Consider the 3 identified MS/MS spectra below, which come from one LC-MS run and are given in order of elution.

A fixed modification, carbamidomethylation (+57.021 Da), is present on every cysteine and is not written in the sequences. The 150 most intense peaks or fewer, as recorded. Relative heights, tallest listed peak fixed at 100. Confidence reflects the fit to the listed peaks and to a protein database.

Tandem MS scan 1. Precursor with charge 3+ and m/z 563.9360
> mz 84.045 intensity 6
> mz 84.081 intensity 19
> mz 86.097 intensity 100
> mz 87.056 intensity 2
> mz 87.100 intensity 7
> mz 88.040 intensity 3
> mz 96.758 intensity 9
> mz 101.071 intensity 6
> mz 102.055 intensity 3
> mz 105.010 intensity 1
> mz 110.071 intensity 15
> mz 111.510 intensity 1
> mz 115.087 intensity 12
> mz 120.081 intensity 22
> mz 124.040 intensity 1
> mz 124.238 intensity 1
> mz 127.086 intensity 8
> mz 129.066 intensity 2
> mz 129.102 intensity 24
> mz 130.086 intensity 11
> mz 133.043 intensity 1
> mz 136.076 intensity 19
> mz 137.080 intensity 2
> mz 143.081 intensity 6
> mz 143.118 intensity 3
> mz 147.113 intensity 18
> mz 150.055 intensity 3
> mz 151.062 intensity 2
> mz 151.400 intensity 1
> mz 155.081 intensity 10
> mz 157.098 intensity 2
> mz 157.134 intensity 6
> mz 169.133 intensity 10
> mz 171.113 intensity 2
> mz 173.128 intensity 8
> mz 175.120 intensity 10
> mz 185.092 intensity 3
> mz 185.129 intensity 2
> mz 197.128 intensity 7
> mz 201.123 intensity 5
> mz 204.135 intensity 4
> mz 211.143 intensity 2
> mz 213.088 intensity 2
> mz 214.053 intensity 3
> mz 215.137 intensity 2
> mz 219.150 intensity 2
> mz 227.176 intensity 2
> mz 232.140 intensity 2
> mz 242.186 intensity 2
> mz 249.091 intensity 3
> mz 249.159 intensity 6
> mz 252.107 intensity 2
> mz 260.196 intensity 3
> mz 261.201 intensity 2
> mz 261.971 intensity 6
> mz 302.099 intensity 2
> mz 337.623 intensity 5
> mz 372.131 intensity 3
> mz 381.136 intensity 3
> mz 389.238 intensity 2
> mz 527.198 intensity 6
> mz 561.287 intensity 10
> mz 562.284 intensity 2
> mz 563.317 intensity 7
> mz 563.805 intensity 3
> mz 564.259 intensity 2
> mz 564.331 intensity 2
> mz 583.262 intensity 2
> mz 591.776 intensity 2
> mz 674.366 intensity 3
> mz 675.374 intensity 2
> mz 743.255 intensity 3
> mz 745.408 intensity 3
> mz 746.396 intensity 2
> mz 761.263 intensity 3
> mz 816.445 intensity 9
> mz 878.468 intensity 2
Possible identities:
  HGTCAM[Oxidation]SLAALGDELK	99%
Backbone bonds with an ion: 10 of 15
Marked peaks: 147.113 (y1), 260.196 (y2), 389.238 (y3), 561.287 (y5), 674.366 (y6), 745.408 (y7), 816.445 (y8), 527.198 (b5), 337.623 (b6 2+), 761.263 (b7), 381.136 (b7 2+), 129.102 (y1-H2O), 130.086 (y1-NH3), 242.186 (y2-H2O), 743.255 (b7-H2O), 372.131 (b7-H2O 2+), 115.087 (int(AA-CO)), 143.081 (int(AA)), 143.118 (int(LG-CO)), 157.134 (int(LA-CO)), 171.113 (int(LG)), 173.128 (int(SL-CO)), 185.129 (int(LA)), 201.123 (int(SL)), 302.099 (int(GDE)), 84.045 (immonium E-H2O), 84.081 (immonium K-NH3), 86.097 (immonium L/I), 88.040 (immonium D), 102.055 (immonium E), 110.071 (immonium H), 133.043 (immonium C(cam)), 87.100 (immonium L/I isotope), 675.374 (y6 isotope)

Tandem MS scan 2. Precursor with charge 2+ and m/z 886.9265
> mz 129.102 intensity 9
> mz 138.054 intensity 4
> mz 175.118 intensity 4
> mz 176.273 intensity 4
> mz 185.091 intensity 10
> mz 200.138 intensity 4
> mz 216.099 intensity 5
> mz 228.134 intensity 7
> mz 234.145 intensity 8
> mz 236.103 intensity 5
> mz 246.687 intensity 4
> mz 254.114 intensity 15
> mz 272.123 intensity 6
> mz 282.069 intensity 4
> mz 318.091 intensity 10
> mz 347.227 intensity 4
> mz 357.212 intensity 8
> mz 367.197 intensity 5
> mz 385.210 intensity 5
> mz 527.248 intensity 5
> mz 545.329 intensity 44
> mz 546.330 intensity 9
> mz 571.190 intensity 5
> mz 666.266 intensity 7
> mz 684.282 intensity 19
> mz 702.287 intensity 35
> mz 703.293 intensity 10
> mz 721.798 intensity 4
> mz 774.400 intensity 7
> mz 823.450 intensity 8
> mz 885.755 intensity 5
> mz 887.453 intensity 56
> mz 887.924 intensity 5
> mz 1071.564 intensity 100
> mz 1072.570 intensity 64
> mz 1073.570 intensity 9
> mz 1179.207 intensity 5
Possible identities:
  SDDPSSLPSINDPTISK	90%
Backbone bonds with an ion: 6 of 16
Marked peaks: 234.145 (y2), 347.227 (y3), 545.329 (y5), 774.400 (y7), 1071.564 (y10), 318.091 (b3), 702.287 (b7), 129.102 (y1-H2O), 571.190 (b6-H2O), 684.282 (b7-H2O), 185.091 (int(PS)), 200.138 (int(IN-CO)), 228.134 (int(IN)), 254.114 (int(PSS-H2O)), 272.123 (int(PSS)), 385.210 (int(PSSL)), 527.248 (int(PSIND)), 546.330 (y5 isotope), 703.293 (b7 isotope), 1072.570 (y10 isotope), 1073.570 (y10 2nd isotope)

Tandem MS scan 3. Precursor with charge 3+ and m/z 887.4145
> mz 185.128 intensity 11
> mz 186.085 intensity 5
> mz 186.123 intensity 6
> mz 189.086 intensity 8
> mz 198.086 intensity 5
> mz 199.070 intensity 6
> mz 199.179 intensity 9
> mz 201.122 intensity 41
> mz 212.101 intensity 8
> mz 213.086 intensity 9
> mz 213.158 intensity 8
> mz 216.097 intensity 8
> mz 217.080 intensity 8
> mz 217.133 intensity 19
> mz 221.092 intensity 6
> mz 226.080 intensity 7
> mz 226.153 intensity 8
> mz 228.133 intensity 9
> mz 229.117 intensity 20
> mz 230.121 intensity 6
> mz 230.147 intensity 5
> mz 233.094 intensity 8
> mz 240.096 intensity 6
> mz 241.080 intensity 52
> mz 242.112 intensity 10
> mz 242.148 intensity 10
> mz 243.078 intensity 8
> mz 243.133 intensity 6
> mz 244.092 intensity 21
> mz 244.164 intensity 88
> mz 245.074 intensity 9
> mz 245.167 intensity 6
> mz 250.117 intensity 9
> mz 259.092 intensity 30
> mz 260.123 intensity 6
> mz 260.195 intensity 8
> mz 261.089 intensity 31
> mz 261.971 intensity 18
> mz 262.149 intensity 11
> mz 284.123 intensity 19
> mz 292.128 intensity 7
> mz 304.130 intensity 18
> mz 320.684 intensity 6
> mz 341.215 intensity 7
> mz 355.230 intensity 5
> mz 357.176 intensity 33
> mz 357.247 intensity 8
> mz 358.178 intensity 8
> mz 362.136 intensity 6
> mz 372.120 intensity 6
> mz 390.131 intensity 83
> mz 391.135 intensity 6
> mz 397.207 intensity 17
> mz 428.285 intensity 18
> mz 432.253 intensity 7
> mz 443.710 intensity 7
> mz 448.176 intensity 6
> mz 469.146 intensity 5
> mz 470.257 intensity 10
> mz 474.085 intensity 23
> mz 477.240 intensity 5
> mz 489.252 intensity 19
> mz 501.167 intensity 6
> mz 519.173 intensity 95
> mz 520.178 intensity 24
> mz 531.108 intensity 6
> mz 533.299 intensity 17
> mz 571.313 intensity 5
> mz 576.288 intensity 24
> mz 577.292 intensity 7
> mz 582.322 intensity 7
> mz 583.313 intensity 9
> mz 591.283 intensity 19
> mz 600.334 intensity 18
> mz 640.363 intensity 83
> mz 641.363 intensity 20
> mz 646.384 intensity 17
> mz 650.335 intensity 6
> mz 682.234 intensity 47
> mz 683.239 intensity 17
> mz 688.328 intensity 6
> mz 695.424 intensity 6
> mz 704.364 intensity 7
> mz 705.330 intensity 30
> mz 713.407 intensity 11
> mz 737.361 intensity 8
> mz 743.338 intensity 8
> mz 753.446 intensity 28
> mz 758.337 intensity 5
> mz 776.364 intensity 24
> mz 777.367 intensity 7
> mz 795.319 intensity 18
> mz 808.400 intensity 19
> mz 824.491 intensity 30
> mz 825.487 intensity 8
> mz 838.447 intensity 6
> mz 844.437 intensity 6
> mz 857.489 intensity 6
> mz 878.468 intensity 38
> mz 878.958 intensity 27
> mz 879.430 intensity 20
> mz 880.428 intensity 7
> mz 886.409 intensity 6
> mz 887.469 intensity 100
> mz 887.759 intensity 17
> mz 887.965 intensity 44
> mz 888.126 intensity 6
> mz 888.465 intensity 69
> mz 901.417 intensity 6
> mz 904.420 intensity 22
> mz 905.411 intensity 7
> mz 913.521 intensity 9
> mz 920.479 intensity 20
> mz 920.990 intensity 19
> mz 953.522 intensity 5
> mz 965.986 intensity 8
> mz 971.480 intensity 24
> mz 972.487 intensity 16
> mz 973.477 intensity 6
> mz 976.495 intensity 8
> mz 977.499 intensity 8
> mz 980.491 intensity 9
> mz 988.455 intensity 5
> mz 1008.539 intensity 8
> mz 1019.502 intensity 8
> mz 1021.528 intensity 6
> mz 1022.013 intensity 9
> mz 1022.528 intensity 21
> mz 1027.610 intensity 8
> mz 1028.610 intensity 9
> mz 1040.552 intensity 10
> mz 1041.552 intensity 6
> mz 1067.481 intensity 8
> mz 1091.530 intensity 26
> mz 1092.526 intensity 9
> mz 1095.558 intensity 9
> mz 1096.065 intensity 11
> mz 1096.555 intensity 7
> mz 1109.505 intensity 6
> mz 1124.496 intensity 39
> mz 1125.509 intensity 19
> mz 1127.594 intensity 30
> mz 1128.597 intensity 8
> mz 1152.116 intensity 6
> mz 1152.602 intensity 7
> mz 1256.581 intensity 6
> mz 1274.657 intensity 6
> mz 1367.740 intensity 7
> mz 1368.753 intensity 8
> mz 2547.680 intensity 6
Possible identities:
  [Acetyl]-SEMEYLSGFGNEFSSEALPDALPK	90%
Backbone bonds with an ion: 15 of 23
Marked peaks: 244.164 (y2), 357.247 (y3), 428.285 (y4), 640.363 (y6), 320.684 (y6 2+), 753.446 (y7), 824.491 (y8), 953.522 (y9), 1040.552 (y10), 1127.594 (y11), 1274.657 (y12), 259.092 (b2), 390.131 (b3), 519.173 (b4), 682.234 (b5), 795.319 (b6), 226.153 (y2-H2O), 241.080 (b2-H2O), 372.120 (b3-H2O), 501.167 (b4-H2O), 362.136 (a3), 284.123 (int(PDA)), 292.128 (int(SGF)), 397.207 (int(ALPD)), 245.167 (y2 isotope), 391.135 (b3 isotope), 520.178 (b4 isotope), 641.363 (y6 isotope), 683.239 (b5 isotope), 825.487 (y8 isotope), 1041.552 (y10 isotope), 1128.597 (y11 isotope)

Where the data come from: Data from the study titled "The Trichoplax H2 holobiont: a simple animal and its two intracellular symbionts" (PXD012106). This sample is of Trichoplax sp. H2 origin. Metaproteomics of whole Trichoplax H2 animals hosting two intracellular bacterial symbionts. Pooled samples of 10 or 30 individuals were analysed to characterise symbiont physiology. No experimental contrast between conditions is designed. Experimental condition: material: whole animals. Protein digestion was performed with trypsin. The spectra come from Q Exactive, and fragmentation was by HCD.